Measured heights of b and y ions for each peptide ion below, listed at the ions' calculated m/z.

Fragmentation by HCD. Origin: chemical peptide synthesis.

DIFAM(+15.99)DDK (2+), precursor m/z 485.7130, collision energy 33
147.11, 19 [y(1)+] | 229.12, 44 [b(2)+] | 262.14, 40 [y(2)+] | 298.12, 2 [y(5)++] | 371.66, 9 [y(6)++] | 376.19, 2 [b(3)+]
377.17, 29 [y(3)+] | 524.20, 34 [y(4)+] | 595.24, 66 [y(5)+] | 742.31, 100 [y(6)+]

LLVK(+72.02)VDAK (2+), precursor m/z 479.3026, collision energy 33
147.11, 17 [y(1)+] | 218.15, 36 [y(2)+] | 227.18, 45 [b(2)+] | 326.24, 3 [b(3)+] | 333.18, 26 [y(3)+] | 366.22, 7 [y(6)++]
422.76, 2 [y(7)++] | 432.25, 34 [y(4)+] | 526.36, 2 [b(4)+] | 632.36, 55 [y(5)+] | 731.43, 100 [y(6)+] | 844.51, 24 [y(7)+]

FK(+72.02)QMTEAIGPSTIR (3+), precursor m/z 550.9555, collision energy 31
175.12, 69 [y(1)+] | 287.17, 14 [y(5)++] | 288.20, 3 [y(2)+] | 315.68, 1 [y(6)++] | 348.19, 7 [b(2)+] | 354.67, 5 [b(5)++]
372.22, 4 [y(7)++] | 389.25, 5 [y(3)+] | 419.19, 9 [b(6)++] | 454.71, 1 [b(7)++] | 476.25, 18 [b(3)+] | 476.28, 14 [y(4)+]
573.34, 41 [y(5)+] | 607.29, 7 [b(4)+] | 630.36, 100 [y(6)+] | 652.34, 2 [y(12)++] | 708.34, 2 [b(5)+] | 743.44, 12 [y(7)+]
814.48, 3 [y(8)+] | 837.38, 8 [b(6)+] | 908.42, 10 [b(7)+] | 943.52, 3 [y(9)+] | 1021.50, 1 [b(8)+]

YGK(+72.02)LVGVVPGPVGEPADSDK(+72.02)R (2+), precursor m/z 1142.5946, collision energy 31
175.12, 24 [y(1)+] | 375.24, 10 [y(2)+] | 421.21, 30 [b(3)+] | 534.29, 14 [b(4)+] | 573.28, 1 [y(10)++] | 577.29, 10 [y(4)+]
633.36, 6 [b(5)+] | 650.31, 1 [y(12)++] | 690.38, 15 [b(6)+] | 692.32, 4 [y(5)+] | 698.84, 7 [y(13)++] | 748.37, 4 [y(14)++]
763.36, 1 [y(6)+] | 789.45, 20 [b(7)+] | 826.42, 1 [y(16)++] | 854.45, 2 [b(17)++] | 860.41, 21 [y(7)+] | 888.52, 19 [b(8)+]
985.57, 2 [b(9)+] | 1032.55, 1 [y(19)++] | 1042.59, 2 [b(10)+] | 1046.47, 4 [y(9)+] | 1242.60, 4 [y(11)+] | 1299.62, 1 [y(12)+]
1396.67, 100 [y(13)+] | 1495.74, 19 [y(14)+] | 1594.81, 5 [y(15)+] | 1651.83, 19 [y(16)+]

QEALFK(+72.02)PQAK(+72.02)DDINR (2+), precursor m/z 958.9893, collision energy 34
175.12, 8 [y(1)+] | 258.11, 10 [b(2)+] | 289.16, 2 [y(2)+] | 329.15, 16 [b(3)+] | 402.25, 9 [y(3)+] | 442.23, 6 [b(4)+]
517.27, 10 [y(4)+] | 564.79, 4 [y(9)++] | 589.30, 2 [b(5)+] | 632.30, 3 [y(5)+] | 664.84, 2 [y(10)++] | 832.42, 3 [y(6)+]
903.45, 4 [y(7)+] | 1031.51, 2 [y(8)+] | 1128.56, 100 [y(9)+] | 1328.68, 20 [y(10)+] | 1475.75, 18 [y(11)+] | 1588.83, 5 [y(12)+]
1659.87, 5 [y(13)+]

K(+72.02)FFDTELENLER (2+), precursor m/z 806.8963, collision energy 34
175.12, 35 [y(1)+] | 304.16, 7 [y(2)+] | 348.19, 31 [b(2)+] | 417.25, 5 [y(3)+] | 495.26, 16 [b(3)+] | 531.29, 19 [y(4)+]
610.29, 5 [b(4)+] | 660.33, 16 [y(5)+] | 773.42, 26 [y(6)+] | 902.46, 18 [y(7)+] | 1003.51, 51 [y(8)+] | 1118.53, 53 [y(9)+]
1265.60, 100 [y(10)+] | 1412.67, 30 [y(11)+]

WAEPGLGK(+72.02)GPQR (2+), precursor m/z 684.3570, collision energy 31
175.12, 32 [y(1)+] | 258.12, 58 [b(2)+] | 303.18, 9 [y(2)+] | 357.70, 1 [y(6)++] | 387.17, 23 [b(3)+] | 400.23, 7 [y(3)+]
414.24, 2 [y(7)++] | 442.75, 2 [y(8)++] | 457.25, 25 [y(4)+] | 484.22, 1 [b(4)+] | 491.28, 87 [y(9)++] | 541.24, 2 [b(5)+]
555.80, 1 [y(10)++] | 591.32, 2 [y(11)++] | 657.37, 5 [y(5)+] | 714.39, 42 [y(6)+] | 827.47, 6 [y(7)+] | 884.49, 16 [y(8)+]
911.46, 2 [b(8)+] | 981.55, 100 [y(9)+] | 1065.54, 2 [b(10)+] | 1110.59, 15 [y(10)+] | 1181.63, 8 [y(11)+] | 1193.59, 1 [b(11)+]

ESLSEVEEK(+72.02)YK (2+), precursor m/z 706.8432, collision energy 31
147.11, 99 [y(1)+] | 217.08, 100 [b(2)+] | 310.18, 59 [y(2)+] | 330.17, 33 [b(3)+] | 417.20, 10 [b(4)+] | 510.29, 29 [y(3)+]
546.24, 3 [b(5)+] | 552.26, 3 [b(9)++] | 639.33, 28 [y(4)+] | 642.32, 3 [y(10)++] | 645.31, 5 [b(6)+] | 768.38, 66 [y(5)+]
774.35, 3 [b(7)+] | 867.45, 89 [y(6)+] | 903.39, 1 [b(8)+] | 996.49, 25 [y(7)+] | 1083.52, 94 [y(8)+] | 1103.51, 2 [b(9)+]
1196.60, 14 [y(9)+]

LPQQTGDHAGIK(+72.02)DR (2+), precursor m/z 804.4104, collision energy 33
175.12, 34 [y(1)+] | 211.14, 8 [b(2)+] | 290.15, 7 [y(2)+] | 339.20, 7 [b(3)+] | 434.74, 4 [y(7)++] | 467.26, 8 [b(4)+]
490.26, 14 [y(3)+] | 520.76, 2 [y(9)++] | 568.31, 3 [b(5)+] | 571.28, 4 [y(10)++] | 603.35, 5 [y(4)+] | 635.31, 9 [y(11)++]
660.37, 30 [y(5)+] | 699.34, 16 [y(12)++] | 731.40, 28 [y(6)+] | 740.36, 7 [b(7)+] | 747.87, 100 [y(13)++] | 868.46, 61 [y(7)+]
877.42, 3 [b(8)+] | 948.45, 7 [b(9)+] | 983.49, 11 [y(8)+] | 1005.47, 7 [b(10)+] | 1040.51, 49 [y(9)+] | 1118.56, 5 [b(11)+]
1141.56, 51 [y(10)+] | 1269.62, 29 [y(11)+] | 1397.68, 26 [y(12)+] | 1433.70, 5 [b(13)+]

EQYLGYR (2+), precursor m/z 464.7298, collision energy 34
175.12, 90 [y(1)+] | 254.65, 1 [y(4)++] | 258.11, 11 [b(2)+] | 338.18, 9 [y(2)+] | 395.20, 100 [y(3)+] | 421.17, 1 [b(3)+]
508.29, 56 [y(4)+] | 671.35, 80 [y(5)+] | 799.41, 3 [y(6)+]

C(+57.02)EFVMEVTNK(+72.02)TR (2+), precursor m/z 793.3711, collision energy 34
175.12, 21 [y(1)+] | 276.17, 5 [y(2)+] | 476.28, 3 [y(3)+] | 590.33, 11 [y(4)+] | 691.37, 29 [y(5)+] | 790.44, 33 [y(6)+]
919.48, 43 [y(7)+] | 1050.52, 100 [y(8)+] | 1149.59, 44 [y(9)+] | 1296.66, 37 [y(10)+] | 1425.70, 2 [y(11)+]